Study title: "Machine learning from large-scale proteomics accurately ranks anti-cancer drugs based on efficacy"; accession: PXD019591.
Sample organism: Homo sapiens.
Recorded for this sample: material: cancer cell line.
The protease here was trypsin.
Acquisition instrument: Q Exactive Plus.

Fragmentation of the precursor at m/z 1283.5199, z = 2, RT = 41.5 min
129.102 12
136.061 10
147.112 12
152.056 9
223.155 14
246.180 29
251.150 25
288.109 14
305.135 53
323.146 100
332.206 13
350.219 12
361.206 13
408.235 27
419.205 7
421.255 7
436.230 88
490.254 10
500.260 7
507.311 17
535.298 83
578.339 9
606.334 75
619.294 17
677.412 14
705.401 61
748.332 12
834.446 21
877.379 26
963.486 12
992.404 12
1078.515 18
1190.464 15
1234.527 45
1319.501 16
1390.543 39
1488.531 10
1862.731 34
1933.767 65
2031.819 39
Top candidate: GQHLVAVEEDAES[+79.9663]EDEEEEDVK
How sure: 99%
PTMs: phosphorylation on S13
Monoisotopic mass: 2565.0279 Da
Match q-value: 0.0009
Termini: one end was not made by the enzyme
Peak identities: 323.146 = b3; 436.230 = b4; 535.298 = b5; 606.334 = b6; 1933.767 = y17-H3PO4; 705.401 = b7; 305.135 = b3-H2O; 1234.527 = p-H3PO4++; 1390.543 = y12-H3PO4; 1862.731 = y16-H3PO4; 246.180 = y2; 408.235 = a4; 877.379 = y7; 251.150 = internal-HL; 834.446 = b8; 1078.515 = b10; 619.294 = y5; 1319.501 = y11-H3PO4; 1190.464 = y10-H3PO4; 223.155 = internal-HL-CO; 677.412 = a7; 361.206 = y3; 992.404 = y8; 748.332 = y6; 129.102 = y1-H2O; 350.219 = internal-HLV; 147.112 = y1; 963.486 = b9; 490.254 = y4; 1488.531 = y12; 578.339 = a6; 421.255 = internal-HLVA; 419.205 = b4-NH3